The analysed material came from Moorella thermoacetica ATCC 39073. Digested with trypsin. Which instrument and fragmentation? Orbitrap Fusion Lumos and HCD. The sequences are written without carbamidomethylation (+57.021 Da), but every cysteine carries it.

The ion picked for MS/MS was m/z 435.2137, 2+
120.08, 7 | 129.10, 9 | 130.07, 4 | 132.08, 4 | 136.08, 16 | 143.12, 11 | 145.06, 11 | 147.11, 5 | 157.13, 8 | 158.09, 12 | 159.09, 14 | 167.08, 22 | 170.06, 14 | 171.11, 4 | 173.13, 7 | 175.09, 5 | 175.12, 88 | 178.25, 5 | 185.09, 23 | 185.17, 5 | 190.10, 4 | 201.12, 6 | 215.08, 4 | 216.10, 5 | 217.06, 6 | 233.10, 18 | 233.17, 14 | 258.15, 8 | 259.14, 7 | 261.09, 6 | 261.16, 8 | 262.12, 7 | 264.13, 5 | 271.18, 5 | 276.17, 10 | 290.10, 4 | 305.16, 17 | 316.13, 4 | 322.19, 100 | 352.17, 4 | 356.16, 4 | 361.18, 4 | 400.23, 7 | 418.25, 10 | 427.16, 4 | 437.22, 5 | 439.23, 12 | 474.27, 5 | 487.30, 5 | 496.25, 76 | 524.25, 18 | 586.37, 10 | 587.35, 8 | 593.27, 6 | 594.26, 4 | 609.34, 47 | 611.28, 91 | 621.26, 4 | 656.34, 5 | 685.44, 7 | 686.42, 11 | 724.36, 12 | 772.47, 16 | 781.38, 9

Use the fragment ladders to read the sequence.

The 2+ precursor ion, m/z 435.2137, has neutral mass 868.413 Da.

From the C-terminus, the y series, with water plus one proton (19.018) as its origin:
y1 175.12: +156.10 = R
y2 276.17: +101.05 = T
y3 439.23: +163.06 = Y
y4 496.25: +57.02 = G
y5 609.34: +113.09 = L/I
Last y ion to MH+: 260.08 = maybe E + M; order not shown

The b ions, taken from the N-terminus, build up from a proton (1.007):
b2 261.09: +260.08 = maybe E + M; order not shown
b(n) 594.26: +333.17 = a gap (residues unknown)
Remainder from the last b ion to MH+ minus water: 257.15 = maybe E + K, or R + T; order not shown

The steps fix (260.08 Da)LGYTR, where a mass stands for residues that they leave open. L stands for leucine or isoleucine, which have the same mass.

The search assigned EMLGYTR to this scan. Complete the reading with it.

- EM: calculated 260.083, observed 260.08
Its calculated mass is 868.411 Da, and the precursor gives 868.413.

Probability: 99%
Peaks accounted for:
m/z 136.08: imm. Y
m/z 158.09: y1-NH3
m/z 175.12: y1
m/z 233.10: a2
m/z 259.14: y2-NH3
m/z 261.09: b2
m/z 276.17: y2
m/z 356.16: b3-H2O
m/z 439.23: y3
m/z 496.25: y4
m/z 594.26: b5
m/z 609.34: y5